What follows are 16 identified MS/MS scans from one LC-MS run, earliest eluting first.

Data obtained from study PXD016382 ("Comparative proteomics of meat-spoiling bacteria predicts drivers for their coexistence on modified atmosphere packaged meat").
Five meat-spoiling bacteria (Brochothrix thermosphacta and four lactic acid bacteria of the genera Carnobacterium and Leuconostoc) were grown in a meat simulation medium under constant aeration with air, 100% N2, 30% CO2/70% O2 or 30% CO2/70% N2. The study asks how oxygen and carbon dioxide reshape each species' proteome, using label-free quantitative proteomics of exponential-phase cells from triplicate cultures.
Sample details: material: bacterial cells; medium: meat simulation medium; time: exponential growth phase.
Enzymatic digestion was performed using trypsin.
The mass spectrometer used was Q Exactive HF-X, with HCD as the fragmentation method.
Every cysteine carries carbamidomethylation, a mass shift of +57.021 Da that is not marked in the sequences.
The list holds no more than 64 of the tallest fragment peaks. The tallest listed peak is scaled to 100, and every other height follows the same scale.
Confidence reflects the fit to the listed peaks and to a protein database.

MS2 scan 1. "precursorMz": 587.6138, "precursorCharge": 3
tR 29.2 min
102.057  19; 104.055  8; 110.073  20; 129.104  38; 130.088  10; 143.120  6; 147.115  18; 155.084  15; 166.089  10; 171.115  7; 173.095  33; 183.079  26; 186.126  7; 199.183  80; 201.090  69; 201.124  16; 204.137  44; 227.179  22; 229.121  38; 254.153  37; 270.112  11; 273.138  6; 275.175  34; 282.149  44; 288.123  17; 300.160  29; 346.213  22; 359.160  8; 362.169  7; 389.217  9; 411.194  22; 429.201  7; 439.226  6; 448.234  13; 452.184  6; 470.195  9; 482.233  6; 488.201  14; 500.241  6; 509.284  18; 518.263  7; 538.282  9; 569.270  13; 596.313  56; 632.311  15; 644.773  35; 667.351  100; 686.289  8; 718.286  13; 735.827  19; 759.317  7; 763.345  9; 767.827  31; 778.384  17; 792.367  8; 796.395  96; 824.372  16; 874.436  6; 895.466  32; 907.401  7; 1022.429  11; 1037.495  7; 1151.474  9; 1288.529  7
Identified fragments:
* 147.115 = y1+ +K
* 204.137 = y2+ +G
* 275.175 = y3+ +A
* 389.217 = y4+ +N
* 518.263 = y5+ +E
* 632.311 = y6+ +N
* 763.345 = y7+ +M
* 907.401 = y9+ +GS
* 1022.429 = y10+ +D
* 1151.474 = y11+ +E
* 1288.529 = y12+ +H
* 644.773 = y12++
* 718.286 = y13++ +M[+15.9949]
* 767.827 = y14++ +V
* 824.372 = y15++ +I
* 227.179 = b2+ +II
* 129.104 = y1-H2O+
* 130.088 = y1-NH3+
* 186.126 = y2-H2O+
* 500.241 = y5-H2O+
* 686.289 = y13-CH4SO++
* 735.827 = y14-CH4SO++
* 759.317 = y14-NH3++
* 792.367 = y15-CH4SO++
* 199.183 = a2+
* 102.057 = immonium E
* 104.055 = immonium M
* 110.073 = immonium H
Candidate peptides:
1) IIVM[+15.9949]HEDGSMNENAGK, 99%
Precursor mass error: +18.5 ppm; Matched intensity: 38%; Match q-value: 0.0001; Order not fixed by the main ion series: G8-S9

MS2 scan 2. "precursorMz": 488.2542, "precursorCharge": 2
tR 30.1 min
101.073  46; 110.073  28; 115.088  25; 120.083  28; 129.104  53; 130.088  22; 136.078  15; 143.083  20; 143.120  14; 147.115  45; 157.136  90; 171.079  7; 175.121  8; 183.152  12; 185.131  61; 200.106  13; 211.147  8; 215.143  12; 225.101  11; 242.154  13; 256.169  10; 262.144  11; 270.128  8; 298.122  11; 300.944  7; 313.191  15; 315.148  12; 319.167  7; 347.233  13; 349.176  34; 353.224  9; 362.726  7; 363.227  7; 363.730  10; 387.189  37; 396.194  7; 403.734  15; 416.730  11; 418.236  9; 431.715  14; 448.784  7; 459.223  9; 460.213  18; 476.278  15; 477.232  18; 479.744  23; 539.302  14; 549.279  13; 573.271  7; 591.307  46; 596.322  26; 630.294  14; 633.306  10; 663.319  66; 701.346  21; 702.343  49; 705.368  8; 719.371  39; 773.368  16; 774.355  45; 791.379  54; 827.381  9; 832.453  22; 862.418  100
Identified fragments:
* 147.115 = y1+ +K
* 262.144 = y2+ +D
* 349.176 = y3+ +S
* 477.232 = y4+ +Q
* 663.319 = y5+ +W
* 791.379 = y6+ +Q
* 396.194 = y6++
* 862.418 = y7+ +A
* 431.715 = y7++
* 185.131 = b2+ +IA
* 313.191 = b3+ +Q
* 129.104 = y1-H2O+
* 130.088 = y1-NH3+
* 459.223 = y4-H2O+
* 460.213 = y4-NH3+
* 773.368 = y6-H2O+
* 774.355 = y6-NH3+
* 387.189 = y6-H2O++
* 157.136 = a2+
* 479.744 = prec-NH3++
* 200.106 = int. AQ
* 315.148 = int. QW
* 101.073 = immonium Q
Candidate peptides:
1) IAQWQSDK, 99%
Precursor mass error: +12.0 ppm; Matched intensity: 57%; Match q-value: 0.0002; Order not fixed by the main ion series: none

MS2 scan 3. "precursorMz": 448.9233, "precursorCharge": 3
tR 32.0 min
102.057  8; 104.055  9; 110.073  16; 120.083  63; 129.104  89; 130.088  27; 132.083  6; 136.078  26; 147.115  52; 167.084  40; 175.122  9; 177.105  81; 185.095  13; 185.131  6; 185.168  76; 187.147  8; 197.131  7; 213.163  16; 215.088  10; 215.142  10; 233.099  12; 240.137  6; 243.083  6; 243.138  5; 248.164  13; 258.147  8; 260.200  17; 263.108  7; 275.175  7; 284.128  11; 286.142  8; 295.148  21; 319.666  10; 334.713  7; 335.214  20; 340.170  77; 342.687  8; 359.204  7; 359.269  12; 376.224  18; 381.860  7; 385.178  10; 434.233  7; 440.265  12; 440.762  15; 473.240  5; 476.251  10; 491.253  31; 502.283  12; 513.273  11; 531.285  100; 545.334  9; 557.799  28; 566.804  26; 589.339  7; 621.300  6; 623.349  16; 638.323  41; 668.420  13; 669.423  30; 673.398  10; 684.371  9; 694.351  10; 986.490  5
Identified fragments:
* 147.115 = y1+ +K
* 260.200 = y2+ +L
* 359.269 = y3+ +V
* 545.334 = y5+ +AD
* 673.398 = y6+ +Q
* 502.283 = y9++ +SDK
* 566.804 = y10++ +E
* 623.349 = y11++ +I
* 213.163 = b2+ +VI
* 986.490 = b9+
* 129.104 = y1-H2O+
* 130.088 = y1-NH3+
* 557.799 = y10-H2O++
* 185.168 = a2+
* 286.142 = int. ADV
* 102.057 = immonium E
Candidate peptides:
1) VIESDKQADVLK, 99%
Precursor mass error: +13.7 ppm; Matched intensity: 32%; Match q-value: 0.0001; Order not fixed by the main ion series: S4-K6, A8-D9

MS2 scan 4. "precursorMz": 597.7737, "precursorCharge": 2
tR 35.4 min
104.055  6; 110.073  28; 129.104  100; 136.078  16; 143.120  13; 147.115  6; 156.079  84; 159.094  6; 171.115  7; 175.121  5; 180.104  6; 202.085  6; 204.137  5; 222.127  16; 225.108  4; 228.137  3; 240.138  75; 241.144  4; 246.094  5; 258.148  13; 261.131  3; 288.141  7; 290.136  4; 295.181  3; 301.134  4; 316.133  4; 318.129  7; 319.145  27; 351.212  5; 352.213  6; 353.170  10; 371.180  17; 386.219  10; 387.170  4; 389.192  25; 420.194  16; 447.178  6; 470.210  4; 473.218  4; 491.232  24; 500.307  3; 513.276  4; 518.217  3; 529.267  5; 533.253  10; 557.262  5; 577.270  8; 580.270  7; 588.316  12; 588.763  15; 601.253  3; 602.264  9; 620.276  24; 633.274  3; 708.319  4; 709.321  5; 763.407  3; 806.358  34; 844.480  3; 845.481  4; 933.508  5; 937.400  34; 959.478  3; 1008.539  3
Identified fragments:
* 156.079 = y1+ +H
* 319.145 = y2+ +Y
* 420.194 = y3+ +T
* 491.232 = y4+ +A
* 620.276 = y5+ +E
* 806.358 = y6+ +W
* 937.400 = y7+ +M
* 533.253 = y8++ +K
* 258.148 = b2+ +EK
* 389.192 = b3+ +M
* 288.141 = b4++ +W
* 301.134 = y2-H2O+
* 473.218 = y4-H2O+
* 602.264 = y5-H2O+
* 240.138 = b2-H2O+
* 371.180 = b3-H2O+
* 557.262 = b4-H2O+
* 588.763 = prec-H2O++
* 316.133 = int. WE
* 387.170 = int. WEA
* 447.178 = int. MWE
* 518.217 = int. MWEA
* 104.055 = immonium M
* 110.073 = immonium H
* 136.078 = immonium Y
* 159.094 = immonium W
Candidate peptides:
1) EKMWEATYH, 99%
Precursor mass error: +12.8 ppm; Matched intensity: 62%; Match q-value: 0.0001; Order not fixed by the main ion series: none

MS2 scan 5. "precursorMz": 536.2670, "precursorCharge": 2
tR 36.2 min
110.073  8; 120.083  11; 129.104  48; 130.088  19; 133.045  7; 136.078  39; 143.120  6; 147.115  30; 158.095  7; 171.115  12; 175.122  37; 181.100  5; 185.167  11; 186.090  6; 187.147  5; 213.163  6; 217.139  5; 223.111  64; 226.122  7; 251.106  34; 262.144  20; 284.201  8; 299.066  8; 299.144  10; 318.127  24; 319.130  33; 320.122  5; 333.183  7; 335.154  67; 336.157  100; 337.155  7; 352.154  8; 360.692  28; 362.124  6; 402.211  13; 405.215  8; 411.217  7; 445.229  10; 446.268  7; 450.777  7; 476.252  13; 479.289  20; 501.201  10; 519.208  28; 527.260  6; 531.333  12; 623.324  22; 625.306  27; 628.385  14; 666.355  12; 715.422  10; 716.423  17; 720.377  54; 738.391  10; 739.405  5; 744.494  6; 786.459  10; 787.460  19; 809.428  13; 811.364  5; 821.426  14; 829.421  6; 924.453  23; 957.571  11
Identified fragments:
* 147.115 = y1+ +K
* 405.215 = y4+ +NSG
* 476.252 = y5+ +A
* 623.324 = y6+ +F
* 720.377 = y7+ +P
* 360.692 = y7++
* 821.426 = y8+ +T
* 411.217 = y8++
* 251.106 = b2+ +SY
* 352.154 = b3+ +T
* 129.104 = y1-H2O+
* 130.088 = y1-NH3+
* 402.211 = y8-H2O++
* 223.111 = a2+
* 527.260 = prec-H2O++
* 120.083 = immonium F
* 136.078 = immonium Y
Candidate peptides:
1) SYTPFANSGK, 99%
Precursor mass error: +15.1 ppm; Matched intensity: 37%; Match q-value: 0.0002; Order not fixed by the main ion series: S1-Y2, N7-G9

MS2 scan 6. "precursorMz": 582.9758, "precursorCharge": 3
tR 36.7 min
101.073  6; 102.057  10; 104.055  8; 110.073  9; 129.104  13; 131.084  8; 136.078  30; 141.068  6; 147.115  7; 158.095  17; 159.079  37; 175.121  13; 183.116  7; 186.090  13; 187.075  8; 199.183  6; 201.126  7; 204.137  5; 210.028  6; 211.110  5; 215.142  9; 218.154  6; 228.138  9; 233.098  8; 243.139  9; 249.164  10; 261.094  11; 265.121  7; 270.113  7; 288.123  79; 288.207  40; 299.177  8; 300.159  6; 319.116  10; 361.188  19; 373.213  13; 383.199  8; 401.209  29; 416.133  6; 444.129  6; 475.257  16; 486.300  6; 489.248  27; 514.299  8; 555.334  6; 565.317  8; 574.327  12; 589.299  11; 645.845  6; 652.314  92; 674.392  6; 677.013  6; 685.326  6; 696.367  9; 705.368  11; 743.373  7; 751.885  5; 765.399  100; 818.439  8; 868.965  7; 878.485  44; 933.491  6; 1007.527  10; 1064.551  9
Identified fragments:
* 175.121 = y1+ +R
* 288.207 = y2+ +I
* 589.299 = y5+ +ADD
* 818.439 = y7+ +TK
* 645.845 = y11++
* 696.367 = y12++ +T
* 228.138 = b2+ +LN
* 158.095 = y1-NH3+
* 401.209 = y7-NH3++
* 751.885 = y13-NH3++
* 211.110 = b2-NH3+
* 101.073 = immonium Q
* 102.057 = immonium E
Candidate peptides:
1) LNQTLEETTKADDIR, 90%
Precursor mass error: +14.9 ppm; Matched intensity: 18%; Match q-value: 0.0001; Order not fixed by the main ion series: L1-N2, L5-T8, T9-K10, A11-D13
Likely interfering peptide: TGEILYQGER/2 at m/z 583.31, with b2+ 159.079, b3+ 288.123, y3+ 361.188, y4+ 489.248, y5+ 652.314, y6+ 765.399, y7+ 878.485, y8+ 1007.527, y9+ 1064.551

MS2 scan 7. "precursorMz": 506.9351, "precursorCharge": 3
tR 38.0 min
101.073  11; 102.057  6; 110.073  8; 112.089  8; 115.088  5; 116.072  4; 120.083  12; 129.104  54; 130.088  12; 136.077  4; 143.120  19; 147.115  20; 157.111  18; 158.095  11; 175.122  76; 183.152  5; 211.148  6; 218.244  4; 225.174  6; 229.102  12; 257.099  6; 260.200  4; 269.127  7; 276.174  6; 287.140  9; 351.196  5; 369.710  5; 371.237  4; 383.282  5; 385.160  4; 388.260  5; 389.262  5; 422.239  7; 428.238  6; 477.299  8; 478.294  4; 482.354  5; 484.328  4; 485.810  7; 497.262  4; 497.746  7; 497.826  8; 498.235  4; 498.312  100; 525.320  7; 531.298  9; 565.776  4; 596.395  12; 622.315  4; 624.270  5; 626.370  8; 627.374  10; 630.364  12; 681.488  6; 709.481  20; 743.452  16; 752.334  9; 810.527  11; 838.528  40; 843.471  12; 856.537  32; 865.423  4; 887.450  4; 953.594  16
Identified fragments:
* 147.115 = y1+ +K
* 351.196 = y6++
* 887.450 = y8+ +AD
* 565.776 = y10++ +DQ
* 622.315 = y11++ +I
* 276.174 = b2+ +FK
* 389.262 = b3+ +I
* 129.104 = y1-H2O+
* 130.088 = y1-NH3+
* 497.746 = b9-H2O++
* 498.235 = b9-NH3++
* 101.073 = immonium Q
* 110.073 = immonium H
* 120.083 = immonium F
Candidate peptides:
1) FKIDQADGHVFNK, 90%
Precursor mass error: +13.7 ppm; Matched intensity: 20%; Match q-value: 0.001; Order not fixed by the main ion series: F1-K2, D4-Q5, A6-D7, G8-N12
Likely interfering peptide: RLIVGGLER/2 at m/z 506.82, with y1+ 175.122, b3+ 383.282, b4+ 482.354, y5+ 531.298, b6+ 596.395, y6+ 630.364, b7+ 709.481, y7+ 743.452, b8+ 838.528, y8+ 856.537

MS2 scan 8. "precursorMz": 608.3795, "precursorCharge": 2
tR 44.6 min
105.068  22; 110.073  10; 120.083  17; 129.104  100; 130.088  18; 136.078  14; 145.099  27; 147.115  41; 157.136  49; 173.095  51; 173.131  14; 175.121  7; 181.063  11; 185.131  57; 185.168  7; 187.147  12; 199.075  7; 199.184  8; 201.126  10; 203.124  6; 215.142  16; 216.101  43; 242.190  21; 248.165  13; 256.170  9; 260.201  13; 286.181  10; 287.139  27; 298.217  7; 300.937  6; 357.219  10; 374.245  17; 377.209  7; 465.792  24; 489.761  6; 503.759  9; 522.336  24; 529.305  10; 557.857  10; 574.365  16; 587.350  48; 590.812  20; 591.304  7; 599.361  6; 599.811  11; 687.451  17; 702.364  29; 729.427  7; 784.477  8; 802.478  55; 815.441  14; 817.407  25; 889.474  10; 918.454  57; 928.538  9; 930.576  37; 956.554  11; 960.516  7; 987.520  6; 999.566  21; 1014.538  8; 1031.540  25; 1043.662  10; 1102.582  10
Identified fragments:
* 147.115 = y1+ +K
* 260.201 = y2+ +I
* 374.245 = y3+ +N
* 574.365 = y5+ +SI
* 687.451 = y6+ +I
* 802.478 = y7+ +D
* 930.576 = y8+ +K
* 465.792 = y8++
* 1043.662 = y9+ +L
* 522.336 = y9++
* 557.857 = y10++ +A
* 173.095 = b2+ +TA
* 286.181 = b3+ +L
* 529.305 = b5+ +KD
* 729.427 = b7+ +IS
* 956.554 = b9+ +IN
* 129.104 = y1-H2O+
* 130.088 = y1-NH3+
* 242.190 = y2-H2O+
* 357.219 = y3-NH3+
* 145.099 = a2+
Candidate peptides:
1) TALKDISINIK, 99%
Precursor mass error: +17.3 ppm; Matched intensity: 42%; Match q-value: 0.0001; Order not fixed by the main ion series: none
Likely interfering peptide: LAITDDPIETK/2 at m/z 608.34, with b2+ 185.131, y2+ 248.165, b3+ 298.217, y3+ 377.209, y5+ 587.350, y7+ 817.407, y8+ 918.454, y9+ 1031.540, y10+ 1102.582

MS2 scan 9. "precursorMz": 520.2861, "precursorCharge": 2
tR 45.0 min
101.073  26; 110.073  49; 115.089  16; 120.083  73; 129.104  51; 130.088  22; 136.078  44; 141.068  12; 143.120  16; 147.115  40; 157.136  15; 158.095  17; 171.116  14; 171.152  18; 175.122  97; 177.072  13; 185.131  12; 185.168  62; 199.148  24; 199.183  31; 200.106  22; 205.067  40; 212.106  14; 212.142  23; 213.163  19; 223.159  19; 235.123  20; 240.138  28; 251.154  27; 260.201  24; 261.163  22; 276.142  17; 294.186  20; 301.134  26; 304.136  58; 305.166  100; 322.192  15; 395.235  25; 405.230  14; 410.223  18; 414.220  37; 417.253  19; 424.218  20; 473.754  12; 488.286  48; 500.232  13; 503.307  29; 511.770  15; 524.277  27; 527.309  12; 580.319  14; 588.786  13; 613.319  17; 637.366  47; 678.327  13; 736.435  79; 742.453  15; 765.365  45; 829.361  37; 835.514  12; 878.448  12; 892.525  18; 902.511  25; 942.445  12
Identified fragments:
* 147.115 = y1+ +K
* 294.186 = y2+ +F
* 395.235 = y3+ +T
* 524.277 = y4+ +E
* 637.366 = y5+ +L
* 736.435 = y6+ +V
* 892.525 = y8+ +GV
* 205.067 = b2+ +M[+15.9949]G
* 304.136 = b3+ +V
* 129.104 = y1-H2O+
* 130.088 = y1-NH3+
* 141.068 = b2-CH4SO+
* 240.138 = b3-CH4SO+
* 177.072 = a2+
* 276.142 = a3+
* 488.286 = prec-CH4SO++
* 511.770 = prec-NH3++
* 120.083 = immonium F
Candidate peptides:
1) M[+15.9949]GVVLETFK, 99%
Precursor mass error: +15.1 ppm; Matched intensity: 35%; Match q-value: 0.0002; Order not fixed by the main ion series: none

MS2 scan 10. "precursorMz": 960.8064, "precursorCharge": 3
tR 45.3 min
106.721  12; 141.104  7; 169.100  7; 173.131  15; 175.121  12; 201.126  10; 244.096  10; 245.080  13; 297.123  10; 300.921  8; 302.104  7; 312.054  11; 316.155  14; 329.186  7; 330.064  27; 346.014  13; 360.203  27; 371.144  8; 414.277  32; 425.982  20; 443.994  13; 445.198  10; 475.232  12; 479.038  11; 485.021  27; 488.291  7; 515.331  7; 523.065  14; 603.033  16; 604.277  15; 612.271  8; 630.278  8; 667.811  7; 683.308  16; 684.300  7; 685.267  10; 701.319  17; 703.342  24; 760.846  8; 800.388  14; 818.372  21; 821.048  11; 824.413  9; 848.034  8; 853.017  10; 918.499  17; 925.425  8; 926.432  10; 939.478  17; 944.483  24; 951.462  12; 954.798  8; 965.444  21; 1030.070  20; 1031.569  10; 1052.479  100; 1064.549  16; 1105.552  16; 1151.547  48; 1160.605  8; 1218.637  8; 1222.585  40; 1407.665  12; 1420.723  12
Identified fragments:
* 414.277 = y4+
* 515.331 = y5+ +T
* 1031.569 = y10+
* 1160.605 = y11+ +E
* 169.100 = b2+ +AP
* 824.413 = b9+
* 667.811 = b13++
* 760.846 = b15++ +AD
* 925.425 = b18++ +SLE
* 141.104 = a2+
* 939.478 = prec-CH4SO+++
* 954.798 = prec-H2O+++
Candidate peptides:
1) APFGGGVHTPEM[+15.9949]HADSLEGLM[+15.9949]AQTPGLK, 90%
Precursor mass error: +13.6 ppm; Matched intensity: 13%; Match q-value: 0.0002; Order not fixed by the main ion series: A1-P2, F3-T9, P10-H13, A14-D15, S16-L17, G19-Q23, P25-K28

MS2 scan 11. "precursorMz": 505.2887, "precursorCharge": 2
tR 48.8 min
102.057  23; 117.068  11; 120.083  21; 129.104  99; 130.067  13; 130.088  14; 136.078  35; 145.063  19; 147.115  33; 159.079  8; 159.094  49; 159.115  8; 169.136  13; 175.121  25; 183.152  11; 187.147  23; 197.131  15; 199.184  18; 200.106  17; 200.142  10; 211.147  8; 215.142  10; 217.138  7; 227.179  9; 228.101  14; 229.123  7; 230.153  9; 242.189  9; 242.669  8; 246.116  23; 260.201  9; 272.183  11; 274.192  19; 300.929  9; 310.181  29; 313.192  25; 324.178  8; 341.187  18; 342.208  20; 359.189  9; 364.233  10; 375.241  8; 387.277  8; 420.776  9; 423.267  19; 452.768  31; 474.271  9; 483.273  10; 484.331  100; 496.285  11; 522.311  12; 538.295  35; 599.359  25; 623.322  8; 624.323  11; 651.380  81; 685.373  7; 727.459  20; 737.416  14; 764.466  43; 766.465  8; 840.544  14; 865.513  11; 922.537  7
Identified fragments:
* 147.115 = y1+ +K
* 310.181 = y2+ +Y
* 423.267 = y3+ +L
* 538.295 = y4+ +D
* 651.380 = y5+ +I
* 764.466 = y6+ +L
* 865.513 = y7+ +T
* 922.537 = y8+ +G
* 145.063 = b2+ +SG
* 129.104 = y1-H2O+
* 130.088 = y1-NH3+
* 452.768 = y8-H2O++
* 228.101 = b3-H2O+
* 341.187 = b4-H2O+
* 117.068 = a2+
* 496.285 = prec-H2O++
* 342.208 = int. LID
* 136.078 = immonium Y
Candidate peptides:
1) SGTLIDLYK, 99%
Precursor mass error: +13.5 ppm; Matched intensity: 43%; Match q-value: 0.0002; Order not fixed by the main ion series: none
Likely interfering peptide: TKEM[+15.9949]DEEWLLKDPIVR/4 at m/z 505.27, with y1+ 175.121, b2+ 230.153, y2+ 274.192, y3+ 387.277, y4+ 484.331, y5+ 599.359, y6+ 727.459, y7+ 840.544

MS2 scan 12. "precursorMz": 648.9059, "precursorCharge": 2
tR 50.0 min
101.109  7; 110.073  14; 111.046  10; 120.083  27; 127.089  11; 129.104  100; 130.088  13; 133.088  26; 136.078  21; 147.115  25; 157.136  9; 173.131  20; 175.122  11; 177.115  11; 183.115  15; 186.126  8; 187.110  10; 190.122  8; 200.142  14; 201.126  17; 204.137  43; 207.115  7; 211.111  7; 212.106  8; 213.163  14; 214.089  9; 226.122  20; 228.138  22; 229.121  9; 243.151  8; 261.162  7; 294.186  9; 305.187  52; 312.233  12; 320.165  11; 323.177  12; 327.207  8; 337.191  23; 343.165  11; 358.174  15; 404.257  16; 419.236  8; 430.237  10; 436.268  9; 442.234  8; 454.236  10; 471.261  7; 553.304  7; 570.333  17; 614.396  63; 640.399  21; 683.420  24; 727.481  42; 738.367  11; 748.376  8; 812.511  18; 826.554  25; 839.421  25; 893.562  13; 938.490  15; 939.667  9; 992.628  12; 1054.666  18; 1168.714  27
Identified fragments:
* 147.115 = y1+ +K
* 204.137 = y2+ +G
* 305.187 = y3+ +T
* 404.257 = y4+ +V
* 614.396 = y6+ +PL
* 727.481 = y7+ +L
* 826.554 = y8+ +V
* 1054.666 = y10+ +DL
* 1168.714 = y11+ +N
* 243.151 = b2+ +KN
* 358.174 = b3+ +D
* 471.261 = b4+ +L
* 570.333 = b5+ +V
* 683.420 = b6+ +L
* 893.562 = b8+ +PL
* 992.628 = b9+ +V
* 129.104 = y1-H2O+
* 130.088 = y1-NH3+
* 186.126 = y2-H2O+
* 187.110 = y2-NH3+
* 226.122 = b2-NH3+
* 454.236 = b4-NH3+
* 553.304 = b5-NH3+
* 101.109 = a1+
* 640.399 = prec-NH3++
* 173.131 = int. VT-CO
* 183.115 = int. VT-H2O
* 201.126 = int. VT
* 213.163 = int. LV
* 229.121 = int. DL
* 343.165 = int. NDL
* 442.234 = int. NDLV
Candidate peptides:
1) KNDLVLPLVTGK, 99%
Precursor mass error: +12.3 ppm; Matched intensity: 63%; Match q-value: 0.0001; Order not fixed by the main ion series: P7-L8

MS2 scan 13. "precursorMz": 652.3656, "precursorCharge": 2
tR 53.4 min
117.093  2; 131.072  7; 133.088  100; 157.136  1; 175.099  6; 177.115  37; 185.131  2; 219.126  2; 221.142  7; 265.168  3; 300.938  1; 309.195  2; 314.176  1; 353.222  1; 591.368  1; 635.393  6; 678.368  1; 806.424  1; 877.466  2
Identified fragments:
* 678.368 = y6+
* 806.424 = y7+ +Q
* 877.466 = y8+ +A
* 185.131 = b2+ +AL
* 314.176 = b3+ +E
* 157.136 = a2+
Candidate peptides:
1) ALEIAQAADFVR, 90%
Precursor mass error: +18.0 ppm; Matched intensity: 5%; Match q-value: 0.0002; Order not fixed by the main ion series: A1-L2, A7-R12

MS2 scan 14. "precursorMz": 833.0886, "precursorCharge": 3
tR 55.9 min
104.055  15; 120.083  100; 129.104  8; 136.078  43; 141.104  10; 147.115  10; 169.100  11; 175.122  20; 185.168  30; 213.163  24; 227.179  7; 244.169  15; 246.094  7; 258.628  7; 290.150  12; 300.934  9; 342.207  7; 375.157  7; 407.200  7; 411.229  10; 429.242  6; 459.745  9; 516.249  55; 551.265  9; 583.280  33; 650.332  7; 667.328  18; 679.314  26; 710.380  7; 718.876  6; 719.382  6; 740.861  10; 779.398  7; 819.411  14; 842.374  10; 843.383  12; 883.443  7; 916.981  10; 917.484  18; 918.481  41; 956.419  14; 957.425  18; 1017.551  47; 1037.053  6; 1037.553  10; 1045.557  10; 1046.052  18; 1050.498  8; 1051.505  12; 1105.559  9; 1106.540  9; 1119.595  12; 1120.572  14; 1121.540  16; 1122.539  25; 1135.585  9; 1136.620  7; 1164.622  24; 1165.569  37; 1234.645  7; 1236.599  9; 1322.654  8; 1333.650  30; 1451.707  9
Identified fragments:
* 147.115 = y1+ +K
* 710.380 = y6+
* 583.280 = y10++
* 1236.599 = y11+ +A
* 1333.650 = y12+ +P
* 667.328 = y12++
* 740.861 = y13++ +F
* 819.411 = b7+
* 918.481 = b8+ +V
* 459.745 = b8++
* 1017.551 = b9+ +V
* 1164.622 = b10+ +F
* 129.104 = y1-H2O+
* 1050.498 = y9-H2O+
* 1136.620 = a10+
* 120.083 = immonium F
* 136.078 = immonium Y
Candidate peptides:
1) TADRFDIVVFPAPDNESAEYIK, 90%
Precursor mass error: +10.7 ppm; Matched intensity: 40%; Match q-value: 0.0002; Order not fixed by the main ion series: T1-I7, P13-E16, S17-I21

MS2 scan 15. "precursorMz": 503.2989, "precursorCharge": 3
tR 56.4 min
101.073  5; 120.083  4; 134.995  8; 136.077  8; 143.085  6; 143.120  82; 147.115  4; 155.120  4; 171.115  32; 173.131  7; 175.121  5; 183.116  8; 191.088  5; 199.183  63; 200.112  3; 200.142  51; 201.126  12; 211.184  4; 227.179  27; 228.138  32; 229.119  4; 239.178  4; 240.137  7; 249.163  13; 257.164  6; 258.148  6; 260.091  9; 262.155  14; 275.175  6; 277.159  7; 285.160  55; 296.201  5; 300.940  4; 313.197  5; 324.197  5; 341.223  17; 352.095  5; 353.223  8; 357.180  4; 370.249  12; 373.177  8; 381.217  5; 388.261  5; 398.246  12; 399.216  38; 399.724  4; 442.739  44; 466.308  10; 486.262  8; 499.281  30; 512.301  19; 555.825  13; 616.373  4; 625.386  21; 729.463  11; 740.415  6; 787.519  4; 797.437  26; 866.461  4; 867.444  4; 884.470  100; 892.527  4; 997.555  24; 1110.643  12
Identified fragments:
* 175.121 = y1+ +R
* 262.155 = y2+ +S
* 399.216 = y3+ +H
* 200.112 = y3++
* 512.301 = y4+ +L
* 625.386 = y5+ +L
* 313.197 = y5++
* 740.415 = y6+ +D
* 797.437 = y7+ +G
* 884.470 = y8+ +S
* 442.739 = y8++
* 997.555 = y9+ +I
* 499.281 = y9++
* 1110.643 = y10+ +L
* 555.825 = y10++
* 171.115 = b2+ +GL
* 285.160 = b3+ +N
* 398.246 = b4+ +I
* 867.444 = y8-NH3+
* 381.217 = b4-NH3+
* 143.120 = a2+
* 257.164 = a3+
* 370.249 = a4+
* 173.131 = int. IS-CO
* 183.116 = int. IS-H2O
* 199.183 = int. IL-CO
* 200.142 = int. LN-CO
* 201.126 = int. IS
* 227.179 = int. IL
* 228.138 = int. LN
* 229.119 = int. DL
* 240.137 = int. ISG-H2O
* 258.148 = int. ISG
* 260.091 = int. SGD
* 341.223 = int. LNI
* 373.177 = int. ISGD
Candidate peptides:
1) GLNILISGDLLHSR, 99%
Precursor mass error: +15.3 ppm; Matched intensity: 83%; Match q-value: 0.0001; Order not fixed by the main ion series: G1-L2

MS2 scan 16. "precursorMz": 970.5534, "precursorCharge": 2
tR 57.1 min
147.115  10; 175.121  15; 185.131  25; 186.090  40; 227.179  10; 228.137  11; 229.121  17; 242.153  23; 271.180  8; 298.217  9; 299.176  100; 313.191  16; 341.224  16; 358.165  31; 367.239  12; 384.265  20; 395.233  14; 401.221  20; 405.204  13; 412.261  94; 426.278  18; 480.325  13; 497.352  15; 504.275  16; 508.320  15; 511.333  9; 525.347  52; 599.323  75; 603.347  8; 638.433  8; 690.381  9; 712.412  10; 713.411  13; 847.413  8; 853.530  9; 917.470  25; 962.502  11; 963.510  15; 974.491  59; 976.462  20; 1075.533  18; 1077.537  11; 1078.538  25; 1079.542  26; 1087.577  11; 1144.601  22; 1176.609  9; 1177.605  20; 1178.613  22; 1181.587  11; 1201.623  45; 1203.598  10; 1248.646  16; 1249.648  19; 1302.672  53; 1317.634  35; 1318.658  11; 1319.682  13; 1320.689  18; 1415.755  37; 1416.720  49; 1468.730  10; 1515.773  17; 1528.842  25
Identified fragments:
* 147.115 = y1+ +K
* 917.470 = y8+
* 974.491 = y9+ +G
* 1087.577 = y10+ +L
* 1144.601 = y11+ +G
* 1201.623 = y12+ +G
* 1302.672 = y13+ +T
* 1415.755 = y14+ +I
* 1528.842 = y15+ +I
* 186.090 = b2+ +AN
* 299.176 = b3+ +L
* 412.261 = b4+ +I
* 525.347 = b5+ +I
* 638.433 = b6+ +I
* 853.530 = b9+ +TGG
* 395.233 = b4-NH3+
* 508.320 = b5-NH3+
* 271.180 = a3+
* 384.265 = a4+
* 497.352 = a5+
* 227.179 = int. LI
* 228.137 = int. NL
* 229.121 = int. DL
* 341.224 = int. NLI
Candidate peptides:
1) ANLIIITGGLGPTQDDLTK, 99%
Precursor mass error: +15.3 ppm; Matched intensity: 50%; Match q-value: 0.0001; Order not fixed by the main ion series: A1-N2, P12-T18